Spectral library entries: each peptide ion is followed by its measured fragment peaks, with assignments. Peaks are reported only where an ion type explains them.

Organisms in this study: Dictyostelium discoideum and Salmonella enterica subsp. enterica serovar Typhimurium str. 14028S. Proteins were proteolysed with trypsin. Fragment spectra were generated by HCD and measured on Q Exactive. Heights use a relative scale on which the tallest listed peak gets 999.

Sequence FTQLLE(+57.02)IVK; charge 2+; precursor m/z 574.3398
101.071[172] [imm. Q]
120.081[999] [imm. F]
129.102[147] [y1-H2O]
130.086[149] [y1-NH3]
147.112[245] [y1]
212.102[111] [TQ-H2O internal]
221.128[292] [a2]
230.113[98] [TQ internal]
231.112[105] [b2-H2O]
246.181[110] [y2]
249.122[91] [b2]
300.155[98] [LE(+57.02) internal]
359.172[82] [b3-H2O]
359.264[81] [y3]
413.237[155] [LLE(+57.02) internal]
441.274[102] [y7-H2O^2]
545.328[99] [y4]
658.412[217] [y5]
771.496[217] [y6]
882.528[102] [y7-NH3]
899.553[154] [y7]
Reliability: 0.90